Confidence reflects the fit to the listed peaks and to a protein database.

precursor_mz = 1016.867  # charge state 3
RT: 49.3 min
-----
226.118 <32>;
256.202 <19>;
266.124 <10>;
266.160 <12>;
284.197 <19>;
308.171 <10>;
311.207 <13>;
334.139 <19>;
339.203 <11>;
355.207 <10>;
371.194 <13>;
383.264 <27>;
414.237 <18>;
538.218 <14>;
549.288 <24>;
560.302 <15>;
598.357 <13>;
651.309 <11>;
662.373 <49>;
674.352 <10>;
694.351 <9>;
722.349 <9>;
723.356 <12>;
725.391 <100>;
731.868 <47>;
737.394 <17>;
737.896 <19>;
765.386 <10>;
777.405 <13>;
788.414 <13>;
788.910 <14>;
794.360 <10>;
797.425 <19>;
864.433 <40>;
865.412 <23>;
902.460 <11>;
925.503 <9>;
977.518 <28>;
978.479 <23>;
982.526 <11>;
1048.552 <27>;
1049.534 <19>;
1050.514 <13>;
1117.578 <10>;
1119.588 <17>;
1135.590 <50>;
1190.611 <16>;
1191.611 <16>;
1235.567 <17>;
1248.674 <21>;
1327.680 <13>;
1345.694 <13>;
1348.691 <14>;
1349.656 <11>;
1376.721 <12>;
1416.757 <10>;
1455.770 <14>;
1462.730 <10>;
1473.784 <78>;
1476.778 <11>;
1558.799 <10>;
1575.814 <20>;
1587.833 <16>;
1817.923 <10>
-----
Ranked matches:
  KVADALANAAGHLDDLPGALSALSDLH[+57.0215]AHK: 90%
PTMs: carbamidomethylation on H27; Molecular formula: C132H214N40O43; Share of listed intensity explained: 59%; Cleavages seen: 19 of 29; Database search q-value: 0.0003; Neutral mass: 3047.579 Da; Order not shown by the fragments: K1-D4, A5-L6, N8-A10, L13-D14, G18-A19, A28-K30
Interpreted peaks:
-----
226.118 <32> internal PGA;
256.202 <19> unknown;
266.124 <10> internal H[+57.0215]A;
266.160 <12> y2-H2O;
284.197 <19> unknown;
308.171 <10> internal LH[+57.0215];
311.207 <13> unknown;
334.139 <19> unknown;
339.203 <11> internal LPGA;
355.207 <10> y3;
371.194 <13> internal ADAL;
383.264 <27> unknown;
414.237 <18> b4;
538.218 <14> unknown;
549.288 <24> y4;
560.302 <15> b12²⁺;
598.357 <13> b6;
651.309 <11> unknown;
662.373 <49> y5;
674.352 <10> b14²⁺;
694.351 <9> unknown;
722.349 <9> unknown;
723.356 <12> b15-NH3²⁺;
725.391 <100> unknown;
731.868 <47> b15²⁺;
737.394 <17> y14²⁺;
737.896 <19> y14²⁺ iso1;
765.386 <10> unknown;
777.405 <13> y6;
788.414 <13> b16²⁺;
788.910 <14> b16²⁺ iso1;
794.360 <10> unknown;
797.425 <19> unknown;
864.433 <40> y7;
865.412 <23> unknown;
902.460 <11> unknown;
925.503 <9> b10;
977.518 <28> y8;
978.479 <23> unknown;
982.526 <11> b11;
1048.552 <27> y9;
1049.534 <19> unknown;
1050.514 <13> unknown;
1117.578 <10> y10-H2O;
1119.588 <17> b12;
1135.590 <50> y10;
1190.611 <16> y23²⁺;
1191.611 <16> unknown;
1235.567 <17> unknown;
1248.674 <21> y11;
1327.680 <13> unknown;
1345.694 <13> unknown;
1348.691 <14> unknown;
1349.656 <11> unknown;
1376.721 <12> y13;
1416.757 <10> unknown;
1455.770 <14> y14-H2O;
1462.730 <10> b15;
1473.784 <78> y14;
1476.778 <11> unknown;
1558.799 <10> b16-NH3;
1575.814 <20> b16;
1587.833 <16> unknown;
1817.923 <10> unknown
-----

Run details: Sample conditions: genotype: wild type. Proteins were proteolysed with trypsin. Fragmentation type: HCD.